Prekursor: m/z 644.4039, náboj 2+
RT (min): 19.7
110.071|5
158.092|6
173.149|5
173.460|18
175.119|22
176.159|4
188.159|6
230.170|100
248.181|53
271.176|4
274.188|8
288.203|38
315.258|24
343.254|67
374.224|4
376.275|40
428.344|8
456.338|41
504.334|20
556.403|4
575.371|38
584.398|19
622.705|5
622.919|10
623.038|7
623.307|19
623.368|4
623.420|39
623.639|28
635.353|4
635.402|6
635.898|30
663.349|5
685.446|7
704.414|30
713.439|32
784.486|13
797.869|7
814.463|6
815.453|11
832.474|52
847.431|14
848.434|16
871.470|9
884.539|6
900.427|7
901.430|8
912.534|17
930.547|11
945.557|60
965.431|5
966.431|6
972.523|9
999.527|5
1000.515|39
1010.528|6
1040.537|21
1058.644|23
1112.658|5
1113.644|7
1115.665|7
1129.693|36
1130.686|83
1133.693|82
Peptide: [TMT6plex]-LIQEAQK[TMT6plex] (prob. 90%); or [TMT6plex]-LLQEAQK[TMT6plex] (prob. 10%)
Mass alone cannot separate the I and L versions.
Modified residues: a TMT 6/10/11-plex tag on the N-terminus and a TMT 6/10/11-plex tag on K7; Elemental formula: C52[13C]8H104N12[15N]2O16; Calculated monoisotopic mass: 1286.7964 Da; Explained intensity: 46%; Bond coverage: 6 of 6
What each peak is, taking the likeliest candidate:
m/z 230.17: cleaved tag
m/z 343.25: b1
m/z 945.56: y6
m/z 832.47: y5
m/z 456.34: b2
m/z 376.28: y1
m/z 575.37: y3
m/z 713.44: b4
m/z 635.90: prec-NH3^2
m/z 704.41: y4
m/z 315.26: a1
m/z 504.33: y2
m/z 584.40: b3
m/z 912.53: b6
m/z 815.45: y5-NH3
m/z 428.34: a2
m/z 685.45: a4
m/z 635.40: prec-H2O^2
m/z 884.54: a6
m/z 814.46: y5-H2O
m/z 556.40: a3

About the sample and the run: Sampled organism(s): Homo sapiens. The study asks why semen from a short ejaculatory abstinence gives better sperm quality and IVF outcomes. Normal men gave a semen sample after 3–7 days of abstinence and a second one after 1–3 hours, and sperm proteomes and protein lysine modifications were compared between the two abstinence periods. Sample conditions: material: sperm from semen; clinical group: normal. The protein sample was treated with trypsin for digestion. Data were collected with HCD fragmentation on Orbitrap Fusion.